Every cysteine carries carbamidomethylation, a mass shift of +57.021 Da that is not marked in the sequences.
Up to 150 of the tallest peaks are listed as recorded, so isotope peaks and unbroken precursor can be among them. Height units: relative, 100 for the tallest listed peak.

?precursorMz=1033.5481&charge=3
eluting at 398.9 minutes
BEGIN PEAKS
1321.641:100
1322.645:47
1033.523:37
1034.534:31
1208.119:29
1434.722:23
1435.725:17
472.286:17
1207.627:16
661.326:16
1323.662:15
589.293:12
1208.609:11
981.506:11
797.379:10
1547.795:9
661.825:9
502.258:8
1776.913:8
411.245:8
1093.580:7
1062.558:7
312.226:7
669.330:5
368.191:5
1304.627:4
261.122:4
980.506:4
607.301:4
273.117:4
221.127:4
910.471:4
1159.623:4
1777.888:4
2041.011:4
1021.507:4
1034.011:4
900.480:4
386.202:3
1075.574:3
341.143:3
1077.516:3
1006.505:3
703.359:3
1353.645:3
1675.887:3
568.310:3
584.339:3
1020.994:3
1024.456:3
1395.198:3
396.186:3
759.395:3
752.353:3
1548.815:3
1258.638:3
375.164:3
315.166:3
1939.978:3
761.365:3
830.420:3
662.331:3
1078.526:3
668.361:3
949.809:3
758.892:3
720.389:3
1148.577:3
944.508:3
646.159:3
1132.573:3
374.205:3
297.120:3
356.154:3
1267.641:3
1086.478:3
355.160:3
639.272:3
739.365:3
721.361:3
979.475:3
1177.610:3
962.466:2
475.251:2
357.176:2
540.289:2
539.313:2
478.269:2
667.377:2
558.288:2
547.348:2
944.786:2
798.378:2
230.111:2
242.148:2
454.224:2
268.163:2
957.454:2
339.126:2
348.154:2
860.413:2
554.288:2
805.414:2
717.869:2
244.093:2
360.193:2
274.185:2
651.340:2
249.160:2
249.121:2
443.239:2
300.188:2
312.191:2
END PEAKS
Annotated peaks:
ion	m/z
y(2)	274.185
y(3)	411.245
y(4)	540.289
y(5)	669.330
y(6)	797.379
y(7)	910.471
y(8)	981.506
y(11)	1321.641
y(11)++	661.326
y(12)	1434.722
y(12)++	717.869
y(13)	1547.795
y(14)	1675.887
y(15)	1776.913
y(16)	1939.978
y(17)	2041.011
y(20)++	1207.627
b(3)	312.226
b(6)	584.339
b(11)	1159.623
y(11)-NH3	1304.627
b(7)-H2O	667.377
b(7)-NH3	668.361
int. TQ	230.111
int. QL	242.148
int. NE	244.093
int. PY	261.122
int. SNA	273.117
int. VLS	300.188
int. LSN	315.166
int. PNE	341.143
int. PYI	374.205
int. LSNA	386.202
int. LPNE	454.224
int. TPYI	475.251
int. PYITYT	739.365
y(11)++ isotope	661.825
y(11)++ 2nd isotope	662.331
y(6) isotope	798.378
y(20)++ isotope	1208.119
y(11) isotope	1322.645
y(12) isotope	1435.725
Putative peptide: VVLSNATPYITYTQLLPNEALQEEHVR, 0.99
PTMs: none; Elemental formula: C139H220N36O44; Monoisotopic mass: 3097.6084 Da; Error: +4.5 ppm; Protein match: Pyridine nucleotide-disulfide oxidoreductase domain-containing protein 2 (TRIADDRAFT_33061, B3SBY0); Neutral mass: 3097.622 Da; Order taken from the database: V1-L3, S4-A6, P8-I10, P17-E19, V26-R27

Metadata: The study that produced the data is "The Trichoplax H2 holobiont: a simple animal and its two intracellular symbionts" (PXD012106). In terms of species, the sample is from Trichoplax sp. H2. Sample details: material: whole animals. For digestion, trypsin was used. Instrument: Q Exactive, HCD.